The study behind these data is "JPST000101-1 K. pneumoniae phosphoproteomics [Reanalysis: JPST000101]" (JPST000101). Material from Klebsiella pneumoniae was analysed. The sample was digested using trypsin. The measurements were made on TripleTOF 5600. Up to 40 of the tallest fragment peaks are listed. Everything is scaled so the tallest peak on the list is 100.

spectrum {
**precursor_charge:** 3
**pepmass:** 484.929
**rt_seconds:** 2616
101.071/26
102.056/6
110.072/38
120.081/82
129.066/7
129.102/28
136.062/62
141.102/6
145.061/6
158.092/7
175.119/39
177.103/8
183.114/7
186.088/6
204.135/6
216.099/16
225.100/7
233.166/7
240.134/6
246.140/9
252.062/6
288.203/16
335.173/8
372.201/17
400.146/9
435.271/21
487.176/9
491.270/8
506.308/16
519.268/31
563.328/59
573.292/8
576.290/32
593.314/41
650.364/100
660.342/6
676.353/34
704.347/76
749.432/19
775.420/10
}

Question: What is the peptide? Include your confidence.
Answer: RQSFGQVSGAFIR (prob. 99%)

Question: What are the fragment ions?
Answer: 101.071 [Imm-Q] | 120.081 [Imm-F] | 129.066 [int. GA] | 145.061 [int. SG] | 158.092 [y1-NH3] | 175.119 [y1] | 186.088 [int. GQ] | 216.099 [int. QS] | 288.203 [y2] | 372.201 [b3] | 435.271 [y3] | 491.270 [a4] | 506.308 [y4] | 519.268 [b4] | 563.328 [y5] | 576.290 [b5] | 650.364 [y6] | 676.353 [a6] | 704.347 [b6] | 749.432 [y7]

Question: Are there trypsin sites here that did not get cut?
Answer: Yes: after R1 (1 in all).

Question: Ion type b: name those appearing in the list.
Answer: b3, b4, b5 and b6.

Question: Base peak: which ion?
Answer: m/z 650.364 is assigned as y6, that is, the last 6 residues (SGAFIR), charge 1+.

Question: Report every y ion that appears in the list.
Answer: y1, y2, y3, y4, y5, y6 and y7.